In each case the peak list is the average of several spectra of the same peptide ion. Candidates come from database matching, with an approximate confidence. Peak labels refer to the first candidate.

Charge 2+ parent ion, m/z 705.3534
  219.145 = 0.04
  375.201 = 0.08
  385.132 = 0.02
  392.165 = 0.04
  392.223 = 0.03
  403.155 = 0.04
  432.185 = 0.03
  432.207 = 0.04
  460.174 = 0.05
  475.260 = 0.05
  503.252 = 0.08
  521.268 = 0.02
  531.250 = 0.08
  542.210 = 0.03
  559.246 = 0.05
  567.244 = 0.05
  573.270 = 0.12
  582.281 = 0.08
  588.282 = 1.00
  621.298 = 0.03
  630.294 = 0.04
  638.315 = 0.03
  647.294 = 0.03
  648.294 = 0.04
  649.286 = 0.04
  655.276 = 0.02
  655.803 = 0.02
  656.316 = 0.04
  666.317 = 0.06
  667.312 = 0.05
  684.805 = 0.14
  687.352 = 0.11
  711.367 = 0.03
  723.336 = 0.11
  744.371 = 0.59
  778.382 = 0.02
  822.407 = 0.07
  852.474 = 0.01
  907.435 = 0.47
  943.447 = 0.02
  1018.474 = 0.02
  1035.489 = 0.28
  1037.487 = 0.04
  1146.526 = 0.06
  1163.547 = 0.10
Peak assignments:
392.165 → y3
588.282 → y5
687.352 → y6
744.371 → y7
907.435 → y8
1035.489 → y9
1163.547 → y10
582.281 → y10 2+
655.803 → y11 2+
375.201 → b3
503.252 → b4
666.317 → b5
723.336 → b6
822.407 → b7
1018.474 → y9-NH3
1146.526 → y10-NH3
647.294 → y11-NH3 2+
648.294 → b5-H2O
649.286 → b5-NH3
219.145 → a2
475.260 → a4
638.315 → a5
567.244 → internal FQQY
656.316 → y11 2+ isotope
667.312 → b5 isotope
Call: VFQQYGVPVC[Carbamidomethyl]GR
Match probability: 0.99
Mods: carbamidomethylation on C10; Chemical formula: C63H96N18O17S; Monoisotopic mass: 1408.6922 Da; Explained intensity: 80%; Stretches of unproven order: P8-V9, C10-R12

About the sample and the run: The material is from Zea mays. Fragment ions were generated by CID.